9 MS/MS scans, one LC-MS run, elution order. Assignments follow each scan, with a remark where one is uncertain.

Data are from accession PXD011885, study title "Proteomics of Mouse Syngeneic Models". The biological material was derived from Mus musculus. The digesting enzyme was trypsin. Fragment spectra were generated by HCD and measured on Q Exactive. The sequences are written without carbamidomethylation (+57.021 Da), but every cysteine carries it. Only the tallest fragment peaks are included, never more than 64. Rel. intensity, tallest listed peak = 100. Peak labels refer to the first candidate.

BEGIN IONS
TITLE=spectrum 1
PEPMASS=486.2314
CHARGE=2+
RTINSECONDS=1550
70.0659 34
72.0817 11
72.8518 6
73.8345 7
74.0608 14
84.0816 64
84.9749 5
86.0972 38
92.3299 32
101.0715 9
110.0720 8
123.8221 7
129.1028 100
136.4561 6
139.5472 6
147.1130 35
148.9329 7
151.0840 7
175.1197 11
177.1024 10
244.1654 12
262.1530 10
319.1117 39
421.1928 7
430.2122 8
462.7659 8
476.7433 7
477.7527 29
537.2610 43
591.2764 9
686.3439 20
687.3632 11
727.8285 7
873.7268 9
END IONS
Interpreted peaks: none made
Best hit: no confident match

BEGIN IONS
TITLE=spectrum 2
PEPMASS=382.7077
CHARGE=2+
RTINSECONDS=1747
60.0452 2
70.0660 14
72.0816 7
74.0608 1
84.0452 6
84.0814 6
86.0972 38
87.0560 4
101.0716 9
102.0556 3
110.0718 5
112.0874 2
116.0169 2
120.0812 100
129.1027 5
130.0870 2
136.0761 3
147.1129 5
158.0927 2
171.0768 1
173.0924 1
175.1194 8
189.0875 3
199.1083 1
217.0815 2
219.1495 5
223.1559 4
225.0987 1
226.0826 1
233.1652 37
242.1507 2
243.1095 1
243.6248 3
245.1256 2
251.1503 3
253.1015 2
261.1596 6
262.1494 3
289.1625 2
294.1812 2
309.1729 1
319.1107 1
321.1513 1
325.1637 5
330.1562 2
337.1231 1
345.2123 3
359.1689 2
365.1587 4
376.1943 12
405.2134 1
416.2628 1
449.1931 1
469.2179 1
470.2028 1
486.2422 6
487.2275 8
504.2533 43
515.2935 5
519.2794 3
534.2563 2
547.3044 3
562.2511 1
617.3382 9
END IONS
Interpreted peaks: none made
Best hit: no confident match

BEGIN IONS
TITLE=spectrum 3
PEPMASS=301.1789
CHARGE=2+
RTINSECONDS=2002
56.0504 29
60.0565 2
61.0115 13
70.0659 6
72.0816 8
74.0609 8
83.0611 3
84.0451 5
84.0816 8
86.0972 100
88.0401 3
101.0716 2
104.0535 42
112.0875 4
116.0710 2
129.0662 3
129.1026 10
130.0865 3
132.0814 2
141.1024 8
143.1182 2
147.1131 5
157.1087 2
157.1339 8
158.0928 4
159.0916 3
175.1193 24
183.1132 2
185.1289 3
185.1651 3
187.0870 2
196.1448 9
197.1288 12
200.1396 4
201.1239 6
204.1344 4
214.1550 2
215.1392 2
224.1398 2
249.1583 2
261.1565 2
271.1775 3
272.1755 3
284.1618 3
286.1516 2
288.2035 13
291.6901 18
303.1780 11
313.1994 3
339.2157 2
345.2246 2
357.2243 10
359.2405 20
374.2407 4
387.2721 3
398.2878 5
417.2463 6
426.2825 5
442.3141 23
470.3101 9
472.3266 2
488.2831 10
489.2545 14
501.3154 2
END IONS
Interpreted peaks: none made
Best hit: not identified

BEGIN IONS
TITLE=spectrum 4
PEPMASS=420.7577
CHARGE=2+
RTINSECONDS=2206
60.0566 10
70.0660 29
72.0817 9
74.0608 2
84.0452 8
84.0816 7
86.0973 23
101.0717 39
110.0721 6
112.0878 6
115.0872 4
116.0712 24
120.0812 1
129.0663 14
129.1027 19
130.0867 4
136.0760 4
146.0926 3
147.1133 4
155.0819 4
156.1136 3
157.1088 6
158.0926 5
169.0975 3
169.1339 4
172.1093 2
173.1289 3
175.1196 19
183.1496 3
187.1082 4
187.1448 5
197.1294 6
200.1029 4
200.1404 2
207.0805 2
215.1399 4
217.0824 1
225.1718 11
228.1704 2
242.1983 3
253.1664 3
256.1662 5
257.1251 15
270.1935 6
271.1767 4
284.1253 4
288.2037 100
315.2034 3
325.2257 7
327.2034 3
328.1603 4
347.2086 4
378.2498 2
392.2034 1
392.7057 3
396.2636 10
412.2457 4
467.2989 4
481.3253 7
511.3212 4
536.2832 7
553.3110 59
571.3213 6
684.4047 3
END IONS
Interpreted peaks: none made
Best hit: no peptide assigned

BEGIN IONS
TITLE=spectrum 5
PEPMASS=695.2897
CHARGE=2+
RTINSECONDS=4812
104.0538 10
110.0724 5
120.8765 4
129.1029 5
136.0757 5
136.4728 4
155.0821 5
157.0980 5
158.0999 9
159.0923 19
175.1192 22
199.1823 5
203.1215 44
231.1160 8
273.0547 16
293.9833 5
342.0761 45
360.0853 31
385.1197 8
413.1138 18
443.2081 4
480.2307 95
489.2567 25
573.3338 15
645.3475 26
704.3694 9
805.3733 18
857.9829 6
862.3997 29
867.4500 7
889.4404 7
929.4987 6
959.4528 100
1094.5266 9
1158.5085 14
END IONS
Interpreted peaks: none made
Best hit: no peptide assigned

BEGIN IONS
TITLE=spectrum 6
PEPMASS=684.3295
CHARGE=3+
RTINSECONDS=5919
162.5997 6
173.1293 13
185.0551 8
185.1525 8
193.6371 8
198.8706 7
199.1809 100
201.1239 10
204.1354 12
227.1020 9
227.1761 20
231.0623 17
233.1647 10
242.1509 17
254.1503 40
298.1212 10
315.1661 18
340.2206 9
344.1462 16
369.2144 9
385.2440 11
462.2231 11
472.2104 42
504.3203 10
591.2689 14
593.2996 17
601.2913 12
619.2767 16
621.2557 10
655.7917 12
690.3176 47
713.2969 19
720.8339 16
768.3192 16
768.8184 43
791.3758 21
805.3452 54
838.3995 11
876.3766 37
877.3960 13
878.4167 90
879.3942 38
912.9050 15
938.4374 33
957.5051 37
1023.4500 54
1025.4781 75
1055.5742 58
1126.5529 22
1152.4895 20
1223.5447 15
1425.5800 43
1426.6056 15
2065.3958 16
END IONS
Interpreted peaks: none made
Best hit: unassigned

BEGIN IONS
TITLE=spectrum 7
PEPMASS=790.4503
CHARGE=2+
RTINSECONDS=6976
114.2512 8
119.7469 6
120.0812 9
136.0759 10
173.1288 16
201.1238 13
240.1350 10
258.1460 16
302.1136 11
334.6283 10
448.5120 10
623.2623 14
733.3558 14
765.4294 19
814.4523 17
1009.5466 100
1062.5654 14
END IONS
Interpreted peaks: 1009.5466 (y8), 258.1460 (b3 +ASV), 240.1350 (b3-H2O), 173.1288 (int(VT-CO)), 201.1238 (int(VT)), 120.0812 (immonium F), 136.0759 (immonium Y)
Best hit: ASVVTLPVYLNFTR
Confidence: tentative, 60%
Could also be: something unlisted (tentative, 40%)

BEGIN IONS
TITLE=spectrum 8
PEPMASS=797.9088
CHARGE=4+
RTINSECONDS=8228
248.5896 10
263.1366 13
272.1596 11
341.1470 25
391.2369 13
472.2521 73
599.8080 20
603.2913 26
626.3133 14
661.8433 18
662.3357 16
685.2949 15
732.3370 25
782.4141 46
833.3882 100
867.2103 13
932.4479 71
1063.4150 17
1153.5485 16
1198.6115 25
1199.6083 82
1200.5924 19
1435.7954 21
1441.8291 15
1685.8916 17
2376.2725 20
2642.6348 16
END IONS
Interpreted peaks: none made
Best hit: unidentified

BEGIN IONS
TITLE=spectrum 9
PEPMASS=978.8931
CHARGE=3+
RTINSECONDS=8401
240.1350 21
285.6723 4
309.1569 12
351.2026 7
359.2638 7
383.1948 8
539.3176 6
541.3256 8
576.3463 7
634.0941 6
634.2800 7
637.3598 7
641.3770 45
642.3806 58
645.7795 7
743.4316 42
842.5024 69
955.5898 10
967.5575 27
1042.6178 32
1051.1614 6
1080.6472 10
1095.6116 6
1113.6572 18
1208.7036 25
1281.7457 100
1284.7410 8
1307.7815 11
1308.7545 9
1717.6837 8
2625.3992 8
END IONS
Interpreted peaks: none made
Best hit: unidentified